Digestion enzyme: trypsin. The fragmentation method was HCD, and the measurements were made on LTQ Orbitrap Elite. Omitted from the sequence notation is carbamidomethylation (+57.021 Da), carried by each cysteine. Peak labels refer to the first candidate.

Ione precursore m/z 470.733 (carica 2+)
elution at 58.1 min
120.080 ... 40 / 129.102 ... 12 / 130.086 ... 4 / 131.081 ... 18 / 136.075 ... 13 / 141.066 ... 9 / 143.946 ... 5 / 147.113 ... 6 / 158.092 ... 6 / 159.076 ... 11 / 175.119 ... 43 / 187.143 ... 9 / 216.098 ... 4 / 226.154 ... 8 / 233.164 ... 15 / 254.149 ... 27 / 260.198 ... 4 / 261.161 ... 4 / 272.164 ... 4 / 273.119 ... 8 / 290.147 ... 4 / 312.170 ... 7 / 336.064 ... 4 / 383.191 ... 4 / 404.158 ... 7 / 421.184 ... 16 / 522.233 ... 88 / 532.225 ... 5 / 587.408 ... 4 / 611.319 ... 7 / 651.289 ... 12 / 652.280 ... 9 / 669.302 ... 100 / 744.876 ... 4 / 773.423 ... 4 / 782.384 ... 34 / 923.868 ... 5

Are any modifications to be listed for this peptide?
No, none.

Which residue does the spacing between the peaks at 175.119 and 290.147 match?
Measured gap 115.028 versus residue mass 115.027: a match to aspartate (D).

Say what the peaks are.
120.080 imm. F; 131.081 a(2); 141.066 b(2)-18; 158.092 y(1)-17; 159.076 b(2); 175.119 y(1); 233.164 int. LF-28; 254.149 b(3)-18; 261.161 int. LF; 272.164 b(3); 273.119 y(2)-17; 290.147 y(2); 404.158 y(3)-17; 421.184 y(3); 522.233 y(4); 651.289 y(5)-18; 652.280 y(5)-17; 669.302 y(5); 782.384 y(6)

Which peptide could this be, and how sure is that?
{"GTLFTMDR": 0.99}